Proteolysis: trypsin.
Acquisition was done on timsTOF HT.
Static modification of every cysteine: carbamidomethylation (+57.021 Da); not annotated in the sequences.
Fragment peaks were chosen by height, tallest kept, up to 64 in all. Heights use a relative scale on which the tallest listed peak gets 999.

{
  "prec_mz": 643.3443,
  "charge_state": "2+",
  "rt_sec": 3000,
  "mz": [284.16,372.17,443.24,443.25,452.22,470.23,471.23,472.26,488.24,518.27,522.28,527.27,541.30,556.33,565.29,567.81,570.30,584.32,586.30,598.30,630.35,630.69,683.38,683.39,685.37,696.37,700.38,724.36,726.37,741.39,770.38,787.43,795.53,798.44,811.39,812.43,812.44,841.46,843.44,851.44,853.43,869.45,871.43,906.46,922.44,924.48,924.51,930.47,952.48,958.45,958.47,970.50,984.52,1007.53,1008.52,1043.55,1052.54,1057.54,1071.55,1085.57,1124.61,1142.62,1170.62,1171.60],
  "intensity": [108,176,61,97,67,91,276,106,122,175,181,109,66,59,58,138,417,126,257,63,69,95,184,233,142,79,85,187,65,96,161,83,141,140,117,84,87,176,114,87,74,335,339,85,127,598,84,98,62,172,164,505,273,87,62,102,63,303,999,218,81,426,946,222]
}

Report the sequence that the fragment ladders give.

The precursor sits at m/z 643.3443 with charge 2+, so the neutral mass is 1284.674 Da.

Start at 19.018 (water plus a proton) and follow the y series from the C-terminus:
y? 586.30: +567.28 = a gap (residues unknown)
y? 685.37: +99.07 = V
y? 798.44: +113.07 = L/I
y? 984.52: +186.08 = a gap (could be W, or A + D, or E + G, in either order)
y? 1085.57: +101.05 = T
Final y -> MH+: 200.11 = a gap (could be L/I + S, or T + V, in either order)

b ions read from the N-terminal end; the starting point is a proton (1.007):
b? 488.24: +487.23 = a gap (residues unknown)
b? 700.38: +212.14 = a gap (could be L/I + V, in either order)
b? 787.43: +87.05 = S
b? 924.48: +137.05 = H
b? 1071.55: +147.07 = F
b? 1170.62: +99.07 = V
Remaining mass between the last b ion and MH+ - H2O: 97.05 = P

What the steps support is <gap 200.11>T<gap 186.08>LVSHFVP; they leave the rest open. Leu and Ile weigh the same, so both are written L.

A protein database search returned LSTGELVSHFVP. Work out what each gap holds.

200.11: LS, 200.116 by calculation
186.08: GE, 186.064 by calculation
Peptide mass: 1284.671 Da (calculated).

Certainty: confident, 99%
Assigned peaks:
- b10, 1071.55
- b11, 1170.62
- b9, 924.48
- y9, 984.52
- y5, 586.30
- y10, 1085.57
- SHF internal, 372.17
- y6, 685.37
- y7, 798.44
- b5, 488.24
- b10-H2O^2, 527.27
- b3-H2O, 284.16
- a10, 1043.55
- b5-H2O, 470.23
- b9-H2O, 906.46
- b7, 700.38
- b8, 787.43